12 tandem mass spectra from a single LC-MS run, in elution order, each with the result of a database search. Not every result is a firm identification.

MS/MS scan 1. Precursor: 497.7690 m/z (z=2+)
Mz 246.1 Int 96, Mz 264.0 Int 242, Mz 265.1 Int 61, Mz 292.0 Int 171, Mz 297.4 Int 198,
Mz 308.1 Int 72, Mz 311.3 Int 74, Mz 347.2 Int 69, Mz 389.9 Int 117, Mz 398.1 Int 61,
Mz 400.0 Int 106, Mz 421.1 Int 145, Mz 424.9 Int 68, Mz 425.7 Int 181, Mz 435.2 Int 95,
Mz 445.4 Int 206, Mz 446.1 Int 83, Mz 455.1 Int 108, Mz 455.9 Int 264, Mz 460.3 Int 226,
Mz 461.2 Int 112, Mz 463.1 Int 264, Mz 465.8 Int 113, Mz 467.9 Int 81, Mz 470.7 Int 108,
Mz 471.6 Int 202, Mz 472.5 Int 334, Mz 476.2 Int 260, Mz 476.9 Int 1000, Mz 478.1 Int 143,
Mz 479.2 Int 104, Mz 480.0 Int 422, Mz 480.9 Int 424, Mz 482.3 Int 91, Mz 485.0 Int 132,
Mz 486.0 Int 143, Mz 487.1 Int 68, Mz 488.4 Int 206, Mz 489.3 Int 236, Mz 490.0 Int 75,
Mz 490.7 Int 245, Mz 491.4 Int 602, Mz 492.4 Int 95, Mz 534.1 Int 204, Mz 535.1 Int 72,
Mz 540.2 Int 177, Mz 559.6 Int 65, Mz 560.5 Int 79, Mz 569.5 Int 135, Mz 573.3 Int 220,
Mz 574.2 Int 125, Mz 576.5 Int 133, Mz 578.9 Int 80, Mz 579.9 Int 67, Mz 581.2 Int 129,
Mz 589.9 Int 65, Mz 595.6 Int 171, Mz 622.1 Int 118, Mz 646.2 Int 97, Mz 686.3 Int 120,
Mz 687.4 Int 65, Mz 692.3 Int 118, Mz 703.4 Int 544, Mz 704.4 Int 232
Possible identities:
1. [Carbamidomethyl]-SFGSAVLTR (confidence 30%)
2. SGYLLPDTK with an M+1 precursor (confidence 5%)
Another sequence also explains some of the peaks.
Precursor neutral mass: 993.523 Da
Assignments, assuming the first: [(703.4, "y(7)"), (264.0, "a(2)"), (704.4, "y(7) 13C"), (488.4, "y(4)"), (292.0, "b(2)"), (646.2, "y(6)")]

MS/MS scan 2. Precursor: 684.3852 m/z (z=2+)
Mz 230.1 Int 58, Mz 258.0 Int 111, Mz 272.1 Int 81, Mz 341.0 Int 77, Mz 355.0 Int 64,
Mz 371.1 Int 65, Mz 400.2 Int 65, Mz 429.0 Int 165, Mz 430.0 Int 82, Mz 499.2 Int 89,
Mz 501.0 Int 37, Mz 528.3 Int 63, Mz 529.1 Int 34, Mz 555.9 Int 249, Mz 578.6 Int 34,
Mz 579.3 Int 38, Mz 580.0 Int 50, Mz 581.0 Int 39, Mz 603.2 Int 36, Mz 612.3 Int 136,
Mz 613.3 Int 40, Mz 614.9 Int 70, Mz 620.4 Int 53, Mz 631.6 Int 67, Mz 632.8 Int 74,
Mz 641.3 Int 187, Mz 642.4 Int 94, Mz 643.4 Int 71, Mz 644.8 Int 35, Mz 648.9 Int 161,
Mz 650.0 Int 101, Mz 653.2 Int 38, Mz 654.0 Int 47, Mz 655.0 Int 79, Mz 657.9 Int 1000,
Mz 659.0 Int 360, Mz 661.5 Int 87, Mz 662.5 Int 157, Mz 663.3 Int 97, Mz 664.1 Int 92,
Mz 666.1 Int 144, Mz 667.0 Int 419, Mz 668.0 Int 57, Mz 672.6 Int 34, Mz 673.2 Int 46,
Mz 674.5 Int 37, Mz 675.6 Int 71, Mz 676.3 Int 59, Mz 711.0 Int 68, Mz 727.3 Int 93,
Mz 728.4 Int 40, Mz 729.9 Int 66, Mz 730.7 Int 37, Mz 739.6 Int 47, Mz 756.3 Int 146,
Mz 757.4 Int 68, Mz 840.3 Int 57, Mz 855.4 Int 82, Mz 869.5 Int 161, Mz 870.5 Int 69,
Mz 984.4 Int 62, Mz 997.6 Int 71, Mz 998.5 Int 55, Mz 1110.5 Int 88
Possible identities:
1. [Carbamidomethyl]-AELQLDLQKPR (confidence 65%)
2. AE[Carbamidomethyl]LQLDLQKPR (confidence 5%)
The fragments leave the site open.
Precursor neutral mass: 1366.756 Da
Assignments, assuming the first: [(555.9, "y(9)++"), (641.3, "y(5)"), (869.5, "y(7)"), (756.3, "y(6)"), (612.3, "b(5)"), (258.0, "b(2)"), (642.4, "y(5) 13C"), (727.3, "b(6)"), (499.2, "b(4)"), (1110.5, "y(9)"), (272.1, "y(2)"), (997.6, "y(8)"), (870.5, "y(7) 13C"), (757.4, "y(6) 13C"), (400.2, "y(3)"), (371.1, "b(3)"), (528.3, "y(4)"), (230.1, "a(2)"), (840.3, "b(7)"), (998.5, "y(8) 13C"), (620.4, "y(10)++"), (728.4, "b(6) 13C"), (613.3, "b(5) 13C")]

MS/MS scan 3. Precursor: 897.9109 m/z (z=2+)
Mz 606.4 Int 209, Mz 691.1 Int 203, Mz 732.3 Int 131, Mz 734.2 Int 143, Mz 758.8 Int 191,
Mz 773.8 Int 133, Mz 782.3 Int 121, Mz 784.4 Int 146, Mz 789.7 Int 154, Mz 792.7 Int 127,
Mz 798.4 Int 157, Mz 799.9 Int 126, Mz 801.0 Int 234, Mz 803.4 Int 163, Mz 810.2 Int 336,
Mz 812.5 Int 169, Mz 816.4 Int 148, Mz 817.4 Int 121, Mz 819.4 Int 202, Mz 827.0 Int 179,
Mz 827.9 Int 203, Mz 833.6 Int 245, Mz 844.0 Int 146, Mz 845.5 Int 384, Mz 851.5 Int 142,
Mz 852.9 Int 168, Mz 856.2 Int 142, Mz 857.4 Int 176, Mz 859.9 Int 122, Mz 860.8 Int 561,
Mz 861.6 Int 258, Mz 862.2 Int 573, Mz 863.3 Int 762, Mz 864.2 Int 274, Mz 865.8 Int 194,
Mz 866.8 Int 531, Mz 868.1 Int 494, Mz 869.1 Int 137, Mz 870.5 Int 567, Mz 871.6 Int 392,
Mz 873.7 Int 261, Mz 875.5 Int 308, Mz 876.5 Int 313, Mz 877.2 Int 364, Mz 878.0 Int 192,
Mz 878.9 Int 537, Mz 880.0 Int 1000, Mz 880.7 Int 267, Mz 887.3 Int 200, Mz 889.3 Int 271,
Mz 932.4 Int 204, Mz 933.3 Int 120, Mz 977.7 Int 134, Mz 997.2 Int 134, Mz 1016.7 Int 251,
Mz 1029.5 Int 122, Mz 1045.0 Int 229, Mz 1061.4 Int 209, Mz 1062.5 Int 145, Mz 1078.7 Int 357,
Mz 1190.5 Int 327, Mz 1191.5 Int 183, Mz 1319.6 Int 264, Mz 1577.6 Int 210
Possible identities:
1. [Carbamidomethyl]-NSFREQLEEEEEAK (confidence 70%)
Precursor neutral mass: 1793.807 Da
Assignments: [(863.3, "y(7)"), (1190.5, "b(9)"), (864.2, "y(7) 13C"), (1319.6, "b(10)"), (1577.6, "b(12)"), (1061.4, "b(8)"), (932.4, "b(7)"), (691.1, "b(5)"), (819.4, "b(6)"), (1191.5, "b(9) 13C"), (812.5, "y(13)++"), (1062.5, "b(8) 13C"), (734.2, "y(6)"), (933.3, "b(7) 13C")]

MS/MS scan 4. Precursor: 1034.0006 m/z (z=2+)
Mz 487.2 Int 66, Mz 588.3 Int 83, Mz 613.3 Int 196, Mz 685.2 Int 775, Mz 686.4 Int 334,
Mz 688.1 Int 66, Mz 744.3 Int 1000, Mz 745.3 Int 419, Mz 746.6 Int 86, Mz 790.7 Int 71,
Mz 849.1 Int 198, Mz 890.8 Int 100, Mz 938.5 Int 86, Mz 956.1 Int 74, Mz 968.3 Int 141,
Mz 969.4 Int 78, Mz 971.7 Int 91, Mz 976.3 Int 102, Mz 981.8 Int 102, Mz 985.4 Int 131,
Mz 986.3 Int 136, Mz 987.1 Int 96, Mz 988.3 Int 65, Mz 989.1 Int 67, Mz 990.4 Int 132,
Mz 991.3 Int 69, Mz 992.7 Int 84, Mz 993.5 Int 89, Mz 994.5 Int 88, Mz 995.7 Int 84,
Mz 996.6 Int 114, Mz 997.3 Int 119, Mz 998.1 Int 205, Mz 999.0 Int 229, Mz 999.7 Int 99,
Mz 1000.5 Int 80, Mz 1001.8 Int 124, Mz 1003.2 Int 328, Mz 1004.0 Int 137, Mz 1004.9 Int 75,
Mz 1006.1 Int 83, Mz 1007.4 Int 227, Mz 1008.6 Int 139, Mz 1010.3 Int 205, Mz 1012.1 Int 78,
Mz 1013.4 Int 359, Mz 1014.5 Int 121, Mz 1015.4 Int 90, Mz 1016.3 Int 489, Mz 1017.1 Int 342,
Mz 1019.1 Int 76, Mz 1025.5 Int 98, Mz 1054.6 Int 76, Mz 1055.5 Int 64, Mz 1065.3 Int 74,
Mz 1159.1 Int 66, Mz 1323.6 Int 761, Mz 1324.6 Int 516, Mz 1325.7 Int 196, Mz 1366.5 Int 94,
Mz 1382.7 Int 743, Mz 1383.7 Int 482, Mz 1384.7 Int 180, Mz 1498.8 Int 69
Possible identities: none found
Precursor neutral mass: 2065.987 Da

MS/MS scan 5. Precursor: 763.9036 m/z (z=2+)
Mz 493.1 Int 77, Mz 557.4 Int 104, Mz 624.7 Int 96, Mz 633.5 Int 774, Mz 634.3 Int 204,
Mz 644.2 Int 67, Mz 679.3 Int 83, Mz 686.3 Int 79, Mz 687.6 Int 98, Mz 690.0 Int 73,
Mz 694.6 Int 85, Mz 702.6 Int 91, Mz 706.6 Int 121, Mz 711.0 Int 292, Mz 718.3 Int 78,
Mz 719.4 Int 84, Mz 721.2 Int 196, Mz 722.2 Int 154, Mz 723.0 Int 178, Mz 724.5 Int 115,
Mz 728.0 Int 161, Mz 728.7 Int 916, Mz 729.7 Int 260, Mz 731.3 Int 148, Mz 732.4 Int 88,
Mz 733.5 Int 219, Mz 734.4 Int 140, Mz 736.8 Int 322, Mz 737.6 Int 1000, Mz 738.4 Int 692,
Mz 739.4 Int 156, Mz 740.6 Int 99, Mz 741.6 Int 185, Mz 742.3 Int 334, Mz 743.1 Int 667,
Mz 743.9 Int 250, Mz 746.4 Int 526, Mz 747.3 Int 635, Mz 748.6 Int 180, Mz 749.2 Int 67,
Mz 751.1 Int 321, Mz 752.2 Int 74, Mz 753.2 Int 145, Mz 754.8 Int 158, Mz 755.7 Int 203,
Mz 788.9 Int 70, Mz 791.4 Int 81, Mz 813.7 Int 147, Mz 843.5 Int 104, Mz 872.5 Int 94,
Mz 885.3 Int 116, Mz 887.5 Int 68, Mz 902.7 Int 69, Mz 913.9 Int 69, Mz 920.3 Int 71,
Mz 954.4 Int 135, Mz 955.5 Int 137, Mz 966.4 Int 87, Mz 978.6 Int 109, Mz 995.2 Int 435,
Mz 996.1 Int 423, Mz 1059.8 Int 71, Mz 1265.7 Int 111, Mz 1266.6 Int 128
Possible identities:
1. [Carbamidomethyl]-GFPTIYFSPANKK (confidence 35%)
Precursor neutral mass: 1525.793 Da
Assignments: [(633.5, "y(11)++"), (754.8, "prec-H2O++"), (954.4, "y(8)"), (1265.7, "y(11)"), (557.4, "y(5)"), (791.4, "y(7)"), (718.3, "b(6)-H2O"), (644.2, "y(6)")]

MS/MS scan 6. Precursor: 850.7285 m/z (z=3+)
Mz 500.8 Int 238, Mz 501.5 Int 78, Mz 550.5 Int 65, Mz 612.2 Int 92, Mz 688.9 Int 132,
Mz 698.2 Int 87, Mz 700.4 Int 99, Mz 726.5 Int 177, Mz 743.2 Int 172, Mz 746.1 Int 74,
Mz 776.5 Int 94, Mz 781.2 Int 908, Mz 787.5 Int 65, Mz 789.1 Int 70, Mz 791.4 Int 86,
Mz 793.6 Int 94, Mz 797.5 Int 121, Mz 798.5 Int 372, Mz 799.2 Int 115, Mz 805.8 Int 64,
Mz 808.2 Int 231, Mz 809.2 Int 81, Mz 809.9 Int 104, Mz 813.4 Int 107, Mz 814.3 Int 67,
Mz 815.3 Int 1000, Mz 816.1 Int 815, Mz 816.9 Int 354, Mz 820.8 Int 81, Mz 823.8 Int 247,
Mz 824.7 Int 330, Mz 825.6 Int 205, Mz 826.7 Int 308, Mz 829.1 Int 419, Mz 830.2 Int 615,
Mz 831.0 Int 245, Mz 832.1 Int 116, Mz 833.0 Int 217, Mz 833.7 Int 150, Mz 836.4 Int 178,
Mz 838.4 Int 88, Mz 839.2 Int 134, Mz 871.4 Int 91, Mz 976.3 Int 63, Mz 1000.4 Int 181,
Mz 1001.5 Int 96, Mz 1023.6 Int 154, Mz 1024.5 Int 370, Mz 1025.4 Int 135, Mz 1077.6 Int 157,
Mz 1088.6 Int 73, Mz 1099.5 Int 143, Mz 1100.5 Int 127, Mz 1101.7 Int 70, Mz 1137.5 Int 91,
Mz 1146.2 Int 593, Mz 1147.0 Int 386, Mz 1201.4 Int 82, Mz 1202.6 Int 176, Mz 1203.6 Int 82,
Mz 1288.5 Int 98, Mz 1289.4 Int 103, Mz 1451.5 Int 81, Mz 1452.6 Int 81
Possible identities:
1. [Carbamidomethyl]-RVSETLQEVYSSDWDGHEDLK (confidence 65%)
Precursor neutral mass: 2549.164 Da
Assignments: [(1146.2, "b(19)++"), (1000.4, "b(8)"), (1202.6, "b(20)++"), (743.2, "b(6)"), (1099.5, "b(9)"), (813.4, "y(7)"), (1288.5, "y(11)"), (1001.5, "b(8) 13C"), (612.2, "b(5)-H2O"), (871.4, "b(7)"), (698.2, "y(6)"), (1201.4, "y(10)"), (1452.6, "y(12) 13C"), (1451.5, "y(12)"), (1088.6, "b(18)++"), (814.3, "y(7) 13C"), (550.5, "b(9)++")]

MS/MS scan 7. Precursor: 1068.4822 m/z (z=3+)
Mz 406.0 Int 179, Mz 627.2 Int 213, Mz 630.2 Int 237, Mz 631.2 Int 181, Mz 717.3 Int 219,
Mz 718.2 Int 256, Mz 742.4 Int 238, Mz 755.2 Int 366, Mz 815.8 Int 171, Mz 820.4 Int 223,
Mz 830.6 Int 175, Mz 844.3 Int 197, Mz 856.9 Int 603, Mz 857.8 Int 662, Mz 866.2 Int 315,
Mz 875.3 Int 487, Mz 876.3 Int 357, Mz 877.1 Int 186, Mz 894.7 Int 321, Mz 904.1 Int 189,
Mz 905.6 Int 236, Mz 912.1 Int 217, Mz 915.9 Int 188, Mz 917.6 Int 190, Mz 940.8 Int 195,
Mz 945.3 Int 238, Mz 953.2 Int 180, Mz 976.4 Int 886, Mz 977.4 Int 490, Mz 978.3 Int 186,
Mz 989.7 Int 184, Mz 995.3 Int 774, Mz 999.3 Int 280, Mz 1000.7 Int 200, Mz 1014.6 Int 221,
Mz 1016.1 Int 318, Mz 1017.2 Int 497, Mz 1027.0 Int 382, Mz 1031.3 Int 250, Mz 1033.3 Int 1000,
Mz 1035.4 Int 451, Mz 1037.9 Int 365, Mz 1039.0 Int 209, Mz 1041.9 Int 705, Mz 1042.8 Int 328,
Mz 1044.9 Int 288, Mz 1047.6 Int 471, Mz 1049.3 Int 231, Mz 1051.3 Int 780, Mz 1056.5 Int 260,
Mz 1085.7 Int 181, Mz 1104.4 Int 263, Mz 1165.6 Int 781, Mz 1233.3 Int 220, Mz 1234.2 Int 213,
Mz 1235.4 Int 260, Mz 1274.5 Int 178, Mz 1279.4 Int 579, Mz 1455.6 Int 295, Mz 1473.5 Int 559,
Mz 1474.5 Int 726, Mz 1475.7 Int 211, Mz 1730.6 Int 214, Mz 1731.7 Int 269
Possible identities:
1. SSVDIQSPEGGDN[Deamidated]SVPLSSIEQTPNEESSNV (confidence 55%)
2. SSVDIQ[Deamidated]SPEGGDNSVPLSSIEQTPNEESSNV (confidence 20%)
The fragments leave the site open.
Precursor neutral mass: 3202.425 Da
Assignments, assuming the first: [(976.4, "y(9)"), (1473.5, "b(15)"), (977.4, "y(9) 13C"), (875.3, "y(8)"), (1455.6, "b(15)-H2O"), (1731.7, "y(16) 13C"), (1104.4, "y(10)"), (630.2, "b(6)"), (1233.3, "y(11)"), (717.3, "b(7)"), (1730.6, "y(16)"), (1234.2, "y(11) 13C"), (1000.7, "b(10)"), (406.0, "y(4)")]

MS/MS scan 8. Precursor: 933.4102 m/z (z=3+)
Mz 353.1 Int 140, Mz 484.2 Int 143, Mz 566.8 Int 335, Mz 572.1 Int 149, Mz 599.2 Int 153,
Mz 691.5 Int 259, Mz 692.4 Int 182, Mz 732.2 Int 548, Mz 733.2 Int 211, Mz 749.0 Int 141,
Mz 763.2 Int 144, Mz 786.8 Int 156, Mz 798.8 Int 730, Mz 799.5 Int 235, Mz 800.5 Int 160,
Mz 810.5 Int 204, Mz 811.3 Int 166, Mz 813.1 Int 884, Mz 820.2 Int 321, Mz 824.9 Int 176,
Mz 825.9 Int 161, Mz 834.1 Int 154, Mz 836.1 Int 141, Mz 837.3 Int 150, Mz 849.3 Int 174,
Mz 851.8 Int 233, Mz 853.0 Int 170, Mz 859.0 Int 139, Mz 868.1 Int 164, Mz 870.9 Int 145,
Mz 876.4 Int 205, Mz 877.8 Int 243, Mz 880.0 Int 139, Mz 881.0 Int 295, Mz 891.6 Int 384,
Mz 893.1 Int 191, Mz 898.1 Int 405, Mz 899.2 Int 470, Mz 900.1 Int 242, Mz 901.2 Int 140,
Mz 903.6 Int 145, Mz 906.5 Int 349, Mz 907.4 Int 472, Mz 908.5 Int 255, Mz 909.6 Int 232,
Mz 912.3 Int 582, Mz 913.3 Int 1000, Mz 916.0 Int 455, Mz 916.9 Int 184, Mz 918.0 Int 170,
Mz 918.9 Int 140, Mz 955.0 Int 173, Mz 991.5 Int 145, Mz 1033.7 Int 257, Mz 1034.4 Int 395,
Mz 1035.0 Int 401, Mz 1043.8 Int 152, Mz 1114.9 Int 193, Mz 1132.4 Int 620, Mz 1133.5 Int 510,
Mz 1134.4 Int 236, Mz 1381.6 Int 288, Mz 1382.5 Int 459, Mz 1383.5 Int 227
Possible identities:
1. [Carbamidomethyl]-LC[Carbamidomethyl]QLC[Carbamidomethyl]PGC[Carbamidomethyl]GC[Carbamidomethyl]SSTQPFFGYVGAFK (confidence 40%)
Precursor neutral mass: 2797.209 Da
Assignments: [(1132.4, "y(10)"), (732.2, "b(5)"), (1133.5, "y(10) 13C"), (1034.4, "y(19)++"), (566.8, "y(10)++"), (733.2, "b(5) 13C"), (824.9, "b(14)-H2O++"), (834.1, "b(14)++"), (572.1, "b(4)")]

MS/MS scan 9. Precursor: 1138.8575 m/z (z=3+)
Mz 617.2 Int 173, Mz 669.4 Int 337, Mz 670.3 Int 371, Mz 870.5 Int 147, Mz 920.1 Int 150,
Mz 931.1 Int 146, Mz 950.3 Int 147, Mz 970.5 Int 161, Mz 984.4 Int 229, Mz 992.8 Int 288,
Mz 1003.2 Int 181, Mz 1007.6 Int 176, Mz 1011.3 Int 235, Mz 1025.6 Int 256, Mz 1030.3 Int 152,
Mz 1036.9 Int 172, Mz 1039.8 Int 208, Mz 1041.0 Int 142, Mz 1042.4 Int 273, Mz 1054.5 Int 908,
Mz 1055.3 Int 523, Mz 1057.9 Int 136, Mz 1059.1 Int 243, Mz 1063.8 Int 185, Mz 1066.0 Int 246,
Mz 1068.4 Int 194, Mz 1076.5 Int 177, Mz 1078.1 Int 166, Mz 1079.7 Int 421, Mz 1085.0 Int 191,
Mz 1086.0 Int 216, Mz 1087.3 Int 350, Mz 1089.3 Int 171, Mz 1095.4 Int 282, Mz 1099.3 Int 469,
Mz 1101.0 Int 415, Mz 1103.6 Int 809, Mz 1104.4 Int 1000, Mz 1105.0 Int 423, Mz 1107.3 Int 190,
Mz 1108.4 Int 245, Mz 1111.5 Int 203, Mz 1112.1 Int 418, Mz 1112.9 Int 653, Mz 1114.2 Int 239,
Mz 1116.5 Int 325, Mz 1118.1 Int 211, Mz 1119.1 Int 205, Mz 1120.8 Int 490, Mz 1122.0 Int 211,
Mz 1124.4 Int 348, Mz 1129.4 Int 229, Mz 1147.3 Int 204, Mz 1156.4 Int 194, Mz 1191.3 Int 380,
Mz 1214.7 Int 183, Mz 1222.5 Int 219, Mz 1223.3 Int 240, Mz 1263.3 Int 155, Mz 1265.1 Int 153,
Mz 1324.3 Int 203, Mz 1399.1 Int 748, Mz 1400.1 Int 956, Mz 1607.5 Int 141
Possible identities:
1. DIEQMPQQPTYVQALFDFDPQEDGELGFR with an M+1 precursor (confidence 50%)
2. DIEQMPQQPTYVQALFDFDPQ[Deamidated]EDGELGFR (confidence 5%)
The 1 Da shift has two readings: isotope or deamidation.
Precursor neutral mass: 3413.551 Da (M+1 peak)
Assignments, assuming the first: [(1399.1, "y(24)++"), (992.8, "y(17)++"), (1042.4, "y(18)++"), (1222.5, "y(21)++"), (1147.3, "y(10)"), (1003.2, "b(17)++"), (1076.5, "b(18)++"), (617.2, "b(5)"), (970.5, "b(8)")]

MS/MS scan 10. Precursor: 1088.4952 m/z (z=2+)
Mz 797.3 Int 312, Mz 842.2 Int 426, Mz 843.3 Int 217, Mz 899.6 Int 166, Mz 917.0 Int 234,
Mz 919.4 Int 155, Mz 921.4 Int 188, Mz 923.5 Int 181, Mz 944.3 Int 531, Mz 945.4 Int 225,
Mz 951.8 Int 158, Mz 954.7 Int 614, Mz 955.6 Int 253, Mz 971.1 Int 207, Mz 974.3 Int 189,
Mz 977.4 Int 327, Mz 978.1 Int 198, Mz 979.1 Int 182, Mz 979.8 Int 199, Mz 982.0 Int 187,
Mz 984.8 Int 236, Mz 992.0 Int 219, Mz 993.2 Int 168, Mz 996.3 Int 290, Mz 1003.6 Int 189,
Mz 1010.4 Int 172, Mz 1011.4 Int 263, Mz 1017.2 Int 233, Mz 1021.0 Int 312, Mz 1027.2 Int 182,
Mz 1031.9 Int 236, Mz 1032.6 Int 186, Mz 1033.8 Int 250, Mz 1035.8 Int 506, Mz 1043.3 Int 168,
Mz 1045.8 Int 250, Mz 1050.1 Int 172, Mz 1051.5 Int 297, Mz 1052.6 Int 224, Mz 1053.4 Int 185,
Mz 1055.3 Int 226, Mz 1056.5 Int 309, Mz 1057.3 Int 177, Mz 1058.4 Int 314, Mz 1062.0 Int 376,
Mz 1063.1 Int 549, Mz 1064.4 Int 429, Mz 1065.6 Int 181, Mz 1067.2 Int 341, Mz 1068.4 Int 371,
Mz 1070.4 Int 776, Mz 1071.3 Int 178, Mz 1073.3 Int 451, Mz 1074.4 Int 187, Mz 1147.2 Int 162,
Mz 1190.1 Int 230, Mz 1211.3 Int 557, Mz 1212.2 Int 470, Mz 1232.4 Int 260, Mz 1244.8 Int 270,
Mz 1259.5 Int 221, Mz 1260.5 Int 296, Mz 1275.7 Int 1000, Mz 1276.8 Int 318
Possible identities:
1. YFDDQTFWEFPH[Carbamidomethyl]LAVGF (confidence 30%)
Precursor neutral mass: 2174.976 Da
Assignments: [(944.3, "y(8)"), (1073.3, "y(9)"), (797.3, "y(7)"), (1232.4, "b(9)"), (945.4, "y(8) 13C"), (1259.5, "y(10)"), (1074.4, "y(9) 13C")]

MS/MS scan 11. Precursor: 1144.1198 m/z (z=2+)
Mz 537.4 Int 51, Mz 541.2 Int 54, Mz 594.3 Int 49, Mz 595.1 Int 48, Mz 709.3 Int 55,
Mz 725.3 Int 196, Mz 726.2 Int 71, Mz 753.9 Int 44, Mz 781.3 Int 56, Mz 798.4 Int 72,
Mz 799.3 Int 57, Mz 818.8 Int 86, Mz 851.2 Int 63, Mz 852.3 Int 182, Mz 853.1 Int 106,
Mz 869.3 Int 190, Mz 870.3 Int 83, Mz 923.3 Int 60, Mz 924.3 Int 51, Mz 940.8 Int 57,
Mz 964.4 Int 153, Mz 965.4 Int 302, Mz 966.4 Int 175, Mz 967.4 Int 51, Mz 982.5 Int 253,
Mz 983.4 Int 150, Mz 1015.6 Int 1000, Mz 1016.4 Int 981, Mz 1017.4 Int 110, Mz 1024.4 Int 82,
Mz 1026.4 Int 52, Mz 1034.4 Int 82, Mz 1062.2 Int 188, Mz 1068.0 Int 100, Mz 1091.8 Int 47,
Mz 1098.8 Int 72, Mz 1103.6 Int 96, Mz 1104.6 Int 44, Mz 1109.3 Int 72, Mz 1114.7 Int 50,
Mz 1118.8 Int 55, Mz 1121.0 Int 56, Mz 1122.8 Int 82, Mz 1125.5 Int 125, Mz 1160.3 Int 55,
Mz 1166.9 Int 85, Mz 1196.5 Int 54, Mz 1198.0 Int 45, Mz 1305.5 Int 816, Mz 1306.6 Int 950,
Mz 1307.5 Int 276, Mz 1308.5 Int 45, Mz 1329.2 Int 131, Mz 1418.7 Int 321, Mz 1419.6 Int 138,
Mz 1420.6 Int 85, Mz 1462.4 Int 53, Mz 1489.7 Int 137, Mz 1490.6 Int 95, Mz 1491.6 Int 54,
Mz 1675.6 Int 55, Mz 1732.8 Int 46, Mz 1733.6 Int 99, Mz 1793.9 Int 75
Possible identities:
1. [Carbamidomethyl]-SLPSLGWALPALTTLDVSFNK (confidence 50%)
Precursor neutral mass: 2286.225 Da
Assignments: [(1015.6, "y(19)++"), (1305.5, "y(12)"), (1418.7, "y(13)"), (982.5, "b(9)"), (869.3, "b(8)"), (852.3, "b(8)-NH3"), (964.4, "b(9)-H2O"), (983.4, "b(9) 13C"), (1419.6, "y(13) 13C"), (1489.7, "y(14)"), (853.1, "b(8)-NH3 13C"), (1490.6, "y(14) 13C"), (870.3, "b(8) 13C"), (1024.4, "y(9)"), (798.4, "b(7)"), (851.2, "b(8)-H2O"), (781.3, "b(7)-NH3"), (709.3, "y(6)"), (1732.8, "y(16)")]

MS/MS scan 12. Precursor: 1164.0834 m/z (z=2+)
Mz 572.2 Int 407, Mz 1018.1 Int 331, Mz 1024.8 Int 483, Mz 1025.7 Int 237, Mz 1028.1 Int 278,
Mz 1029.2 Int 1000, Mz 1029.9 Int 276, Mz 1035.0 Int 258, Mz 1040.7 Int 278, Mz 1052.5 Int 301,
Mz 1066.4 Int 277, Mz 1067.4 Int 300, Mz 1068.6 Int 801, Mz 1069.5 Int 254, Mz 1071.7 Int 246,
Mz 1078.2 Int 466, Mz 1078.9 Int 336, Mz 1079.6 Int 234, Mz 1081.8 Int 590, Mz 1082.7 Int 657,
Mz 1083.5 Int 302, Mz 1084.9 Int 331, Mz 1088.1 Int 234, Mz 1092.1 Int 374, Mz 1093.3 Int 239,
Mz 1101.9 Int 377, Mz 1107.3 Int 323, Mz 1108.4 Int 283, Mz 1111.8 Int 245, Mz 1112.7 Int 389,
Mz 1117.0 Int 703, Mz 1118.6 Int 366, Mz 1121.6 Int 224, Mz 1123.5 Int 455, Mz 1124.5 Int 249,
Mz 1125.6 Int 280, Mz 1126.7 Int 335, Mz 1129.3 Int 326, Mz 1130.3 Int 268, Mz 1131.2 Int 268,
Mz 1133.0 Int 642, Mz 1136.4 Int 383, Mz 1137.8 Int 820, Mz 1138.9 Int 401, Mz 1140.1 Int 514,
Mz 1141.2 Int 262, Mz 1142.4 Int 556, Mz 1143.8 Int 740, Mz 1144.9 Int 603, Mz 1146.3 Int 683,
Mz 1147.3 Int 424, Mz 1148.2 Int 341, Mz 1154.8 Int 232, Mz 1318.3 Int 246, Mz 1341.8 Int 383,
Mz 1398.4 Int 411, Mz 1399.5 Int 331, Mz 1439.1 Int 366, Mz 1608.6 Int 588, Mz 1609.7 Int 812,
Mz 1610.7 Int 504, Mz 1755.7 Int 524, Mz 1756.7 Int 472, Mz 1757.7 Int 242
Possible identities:
1. [Carbamidomethyl]-NSTIVFPLPVDMLQGIMGSNH (confidence 25%)
2. NAEGEATELITETFTSKSAISK (confidence 20%)
Another sequence also explains some of the peaks.
Precursor neutral mass: 2326.152 Da
Assignments, assuming the first: [(1608.6, "y(15)"), (1755.7, "y(16)"), (1756.7, "y(16) 13C"), (1398.4, "y(13)"), (572.2, "b(5)"), (1399.5, "y(13) 13C"), (1125.6, "b(10)"), (1035.0, "y(19)++"), (1154.8, "prec-H2O++")]

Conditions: Protease used: trypsin. Peptides were fragmented with CID. The fragment scans are low resolution (about ±0.5 m/z).